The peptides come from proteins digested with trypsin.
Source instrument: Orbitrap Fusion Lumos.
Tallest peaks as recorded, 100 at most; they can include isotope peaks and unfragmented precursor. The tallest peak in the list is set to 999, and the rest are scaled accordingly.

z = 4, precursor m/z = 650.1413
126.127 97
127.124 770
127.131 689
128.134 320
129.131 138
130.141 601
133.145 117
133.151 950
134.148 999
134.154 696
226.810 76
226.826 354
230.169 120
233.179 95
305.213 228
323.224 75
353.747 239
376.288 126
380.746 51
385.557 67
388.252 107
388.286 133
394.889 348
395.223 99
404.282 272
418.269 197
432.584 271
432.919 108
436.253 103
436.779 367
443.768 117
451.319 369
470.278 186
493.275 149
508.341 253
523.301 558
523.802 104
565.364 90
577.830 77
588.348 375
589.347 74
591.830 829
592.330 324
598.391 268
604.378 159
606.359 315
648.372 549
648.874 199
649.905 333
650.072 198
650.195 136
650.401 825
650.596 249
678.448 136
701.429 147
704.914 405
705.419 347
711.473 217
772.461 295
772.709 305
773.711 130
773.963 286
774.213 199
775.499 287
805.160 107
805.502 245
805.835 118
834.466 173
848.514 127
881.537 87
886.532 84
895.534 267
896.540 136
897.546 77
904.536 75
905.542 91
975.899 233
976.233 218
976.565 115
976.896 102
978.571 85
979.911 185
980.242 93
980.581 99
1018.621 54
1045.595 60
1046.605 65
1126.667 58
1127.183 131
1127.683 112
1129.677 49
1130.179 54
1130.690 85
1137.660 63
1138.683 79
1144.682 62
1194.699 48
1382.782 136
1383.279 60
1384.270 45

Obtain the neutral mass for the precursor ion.
2596.536 Da [(m/z − 1.00728) × 4].

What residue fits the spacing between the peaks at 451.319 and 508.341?
The observed gap, 57.022, agrees with the residue mass of glycine (G), 57.021.

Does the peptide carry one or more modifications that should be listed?
Yes. Reportable: a TMTpro tag on the N-terminus and a TMTpro tag on K19.

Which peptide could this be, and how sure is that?
(tmtpro)-LRGDALDHLLIFGPPGLGK(tmtpro)
Posterior probability: 0.99

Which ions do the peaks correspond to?
126.13 tag reporter, 127.12 tag reporter, 127.13 tag reporter, 128.13 tag reporter, 129.13 tag reporter, 130.14 tag reporter, 133.15 tag reporter, 133.15 tag reporter, 134.15 tag reporter, 134.15 tag reporter, 305.21 whole tag, 388.25 y5^2, 394.89 b8^3, 395.22 b8^3 13C, 432.58 b9^3, 432.92 b9^3 13C, 436.78 y6^2, 451.32 y1, 470.28 b10^3, 508.34 y2, 523.30 b7^2, 523.80 b7^2 13C, 591.83 b8^2, 592.33 b8^2 13C, 648.37 b9^2, 648.87 b9^2 13C, 678.45 y4, 704.91 b10^2, 705.42 b10^2 13C, 775.50 y5, 1045.60 b7, 1046.61 b7 13C

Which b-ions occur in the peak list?
b7, b8, b9 and b10.

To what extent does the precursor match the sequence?
theoretical_mz=650.1410; error=+0.4 ppm.

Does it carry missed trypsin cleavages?
Missed cleavage count: 1; located after R2.